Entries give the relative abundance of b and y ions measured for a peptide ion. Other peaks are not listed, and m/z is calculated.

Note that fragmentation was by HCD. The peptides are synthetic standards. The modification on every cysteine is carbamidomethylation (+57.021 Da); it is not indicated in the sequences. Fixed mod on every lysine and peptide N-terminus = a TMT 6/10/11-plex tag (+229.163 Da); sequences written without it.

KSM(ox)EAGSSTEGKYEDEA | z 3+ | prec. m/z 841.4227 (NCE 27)
294.218,0.08 [b1++]
411.251,0.12 [b3++]
475.773,0.56 [b4++]
511.291,0.40 [b5++]
539.802,0.20 [b6++]
583.318,0.44 [b7++]
587.428,0.08 [b1+]
626.834,0.44 [b8++]
635.804,0.08 [y9++]
677.358,0.36 [b9++]
741.879,1.00 [b10++]
770.390,0.12 [b11++]
949.019,0.16 [b12++]
1030.551,0.08 [b13++]
1040.510,0.56 [y7+]
1152.585,0.12 [b15++]
1169.552,0.20 [y8+]
1270.600,0.12 [y9+]
1357.632,0.08 [y10+]
1444.664,0.08 [y11+]
1572.723,0.08 [y13+]

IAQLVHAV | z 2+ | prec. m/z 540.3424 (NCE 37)
118.086,0.02 [y1+]
189.123,0.05 [y2+]
326.182,0.41 [y3+]
343.254,0.13 [b1+]
414.291,0.12 [b2+]
425.251,0.02 [y4+]
446.284,0.45 [b6++]
481.803,0.11 [b7++]
542.350,0.71 [b3+]
655.434,1.00 [b4+]
737.430,0.03 [y7+]
754.502,0.92 [b5+]

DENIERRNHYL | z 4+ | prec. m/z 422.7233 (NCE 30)
132.102,0.10 [y1+]
286.828,0.08 [y6+++]
295.165,0.09 [y2+]
345.197,0.20 [b1+]
367.537,0.02 [y8+++]
381.542,0.03 [b7+++]
405.551,0.02 [y9+++]
419.556,0.15 [b8+++]
429.738,0.03 [y6++]
448.565,0.01 [y10+++]
465.243,1.00 [b9+++]
474.240,0.15 [b2+]
494.260,0.12 [y7++]
519.597,0.28 [b10+++]
550.802,0.11 [y8++]
588.283,0.09 [b3+]
607.823,0.04 [y9++]
628.831,0.06 [b8++]
697.360,0.02 [b9++]
701.367,0.01 [b4+]
830.409,0.04 [b5+]

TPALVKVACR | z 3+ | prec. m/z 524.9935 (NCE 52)
175.119,0.78 [y1+]
331.218,1.00 [b1+]
335.150,0.15 [y2+]
406.187,0.20 [y3+]
428.271,0.03 [b2+]
431.760,0.03 [y5++]
481.294,0.04 [y6++]
499.308,0.66 [b3+]
505.255,0.17 [y4+]
534.863,0.17 [b6++]
537.836,0.03 [y7++]
573.355,0.03 [y8++]
584.397,0.17 [b7++]
612.392,0.39 [b4+]
621.881,0.10 [y9++]
711.460,0.12 [b5+]
862.513,0.04 [y5+]
961.581,0.05 [y6+]
1074.666,0.03 [y7+]
1145.703,0.04 [y8+]
1242.755,0.03 [y9+]

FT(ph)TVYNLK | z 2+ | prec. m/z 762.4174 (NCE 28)
376.276,0.49 [y1+]
377.239,0.44 [b1+]
489.360,0.21 [y2+]
558.253,0.56 [b2+]
603.403,0.29 [y3+]
659.300,0.08 [b3+]
758.369,0.19 [b4+]
766.466,0.65 [y4+]
865.534,0.24 [y5+]
921.432,0.07 [b5+]
966.582,1.00 [y6+]
1035.475,0.05 [b6+]
1147.596,0.03 [y7+]
1148.559,0.07 [b7+]

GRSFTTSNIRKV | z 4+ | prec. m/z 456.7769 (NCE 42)
118.086,0.07 [y1+]
222.150,0.56 [b2++]
265.666,0.14 [b3++]
287.192,0.20 [b1+]
316.226,0.05 [y3++]
339.200,0.11 [b4++]
372.768,0.10 [y4++]
389.724,0.17 [b5++]
429.790,0.07 [y5++]
432.261,0.32 [y9+++]
440.248,0.17 [b6++]
450.588,0.06 [b10+++]
473.306,0.35 [y6++]
475.344,0.84 [y2+]
483.764,0.43 [b7++]
513.305,0.94 [y11+++]
523.830,0.58 [y7++]
540.785,1.00 [b8++]
574.353,0.50 [y8++]
597.327,0.22 [b9++]
647.888,0.14 [y9++]
675.378,0.07 [b10++]
691.404,0.18 [y10++]
966.521,0.04 [b7+]
1080.564,0.07 [b8+]

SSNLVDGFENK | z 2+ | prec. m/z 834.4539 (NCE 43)
317.202,0.39 [b1+]
376.276,0.29 [y1+]
404.234,0.32 [b2+]
490.319,0.26 [y2+]
518.277,1.00 [b3+]
519.277,0.18 [y7++]
619.361,0.14 [y3+]
631.361,0.53 [b4+]
730.430,0.17 [b5+]
766.430,0.05 [y4+]
823.451,0.30 [y5+]
845.457,0.37 [b6+]
902.478,0.12 [b7+]
938.478,0.13 [y6+]
1037.547,0.06 [y7+]
1049.547,0.04 [b8+]
1150.631,0.02 [y8+]
1178.589,0.04 [b9+]
1264.673,0.01 [y9+]